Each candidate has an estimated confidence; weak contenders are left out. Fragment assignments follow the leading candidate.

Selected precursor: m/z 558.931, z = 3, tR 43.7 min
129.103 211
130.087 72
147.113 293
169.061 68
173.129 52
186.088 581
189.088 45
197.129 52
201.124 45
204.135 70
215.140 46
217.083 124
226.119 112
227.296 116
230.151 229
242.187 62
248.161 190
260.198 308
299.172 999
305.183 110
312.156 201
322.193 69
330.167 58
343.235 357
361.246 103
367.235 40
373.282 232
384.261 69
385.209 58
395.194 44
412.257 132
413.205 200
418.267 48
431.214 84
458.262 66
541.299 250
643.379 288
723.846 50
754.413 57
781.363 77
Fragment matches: 129.103 [y1-18] | 130.087 [y1-17] | 147.113 [y1] | 173.129 [a2] | 201.124 [b2] | 204.135 [y2] | 305.183 [y3] | 312.156 [b3-18] | 322.193 [y6^2] | 330.167 [b3] | 418.267 [y4] | 643.379 [y6] | 754.413 [y7-17]
Assignment: ISEGSEGEDQPQITGK
ID confidence: 0.99
Other contenders: nothing close
Elemental formula: C68H111N19O30
Theoretical neutral mass: 1673.7744 Da
Matched intensity: 25%
Cleavages seen: 7 of 15
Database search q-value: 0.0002
Neutral mass: 1673.771 Da

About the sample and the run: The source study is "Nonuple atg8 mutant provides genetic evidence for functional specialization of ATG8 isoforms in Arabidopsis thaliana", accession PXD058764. The analysed material came from Arabidopsis thaliana. Experimental condition: strain: Col-0; material: seedlings, 7-day-old; extract: streptavidin pull-down of biotinylated proteins, on-bead trypsin digest. Proteins were digested with trypsin. Instrument: Orbitrap Exploris 480, HCD.